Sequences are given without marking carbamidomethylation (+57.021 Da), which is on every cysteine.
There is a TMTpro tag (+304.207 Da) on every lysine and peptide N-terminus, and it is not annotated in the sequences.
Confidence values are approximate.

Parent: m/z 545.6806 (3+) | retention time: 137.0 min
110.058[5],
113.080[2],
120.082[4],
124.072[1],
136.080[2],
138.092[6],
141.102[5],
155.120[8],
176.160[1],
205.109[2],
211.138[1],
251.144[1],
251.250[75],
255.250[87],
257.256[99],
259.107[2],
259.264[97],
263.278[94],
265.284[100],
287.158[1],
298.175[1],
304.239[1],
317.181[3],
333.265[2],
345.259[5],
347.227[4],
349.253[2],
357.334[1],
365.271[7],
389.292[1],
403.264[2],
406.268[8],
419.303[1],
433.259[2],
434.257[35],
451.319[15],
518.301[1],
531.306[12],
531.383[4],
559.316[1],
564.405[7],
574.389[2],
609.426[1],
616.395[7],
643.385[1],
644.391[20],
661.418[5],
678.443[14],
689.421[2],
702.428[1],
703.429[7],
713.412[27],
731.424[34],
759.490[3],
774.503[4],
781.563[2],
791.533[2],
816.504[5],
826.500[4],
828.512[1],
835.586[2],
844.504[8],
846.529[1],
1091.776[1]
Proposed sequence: EPLSLINLK (confidence 99%)
PTMs: only the fixed ones | Chemical formula: C63[13C]14H133N13[15N]4O20 | Calculated mass: 1634.0264 Da | Explained intensity: 24% | Cleavages seen: 8 of 8 | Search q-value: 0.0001 | Order taken from the database: none
What each peak is: 298.18 -> PLS internal | 406.27 -> a(1) | 434.26 -> b(1) | 451.32 -> y(1) | 531.31 -> b(2) | 564.41 -> y(2) | 616.40 -> a(3) | 644.39 -> b(3) | 661.42 -> y(3)-NH3 | 678.44 -> y(3) | 703.43 -> a(4) | 713.41 -> b(4)-H2O | 731.42 -> b(4) | 774.50 -> y(4)-NH3 | 791.53 -> y(4) | 826.50 -> b(5)-H2O | 844.50 -> b(5)

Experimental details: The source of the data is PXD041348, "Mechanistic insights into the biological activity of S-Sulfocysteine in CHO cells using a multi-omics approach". This sample is of Cricetulus griseus origin. The sample: run type: fraction series; strain: CHO-K1 GS; material: cells; extract: tryptic peptides, high pH reversed-phase fraction; fraction: fraction 4. Protein cleavage by trypsin. Run on timsTOF Pro.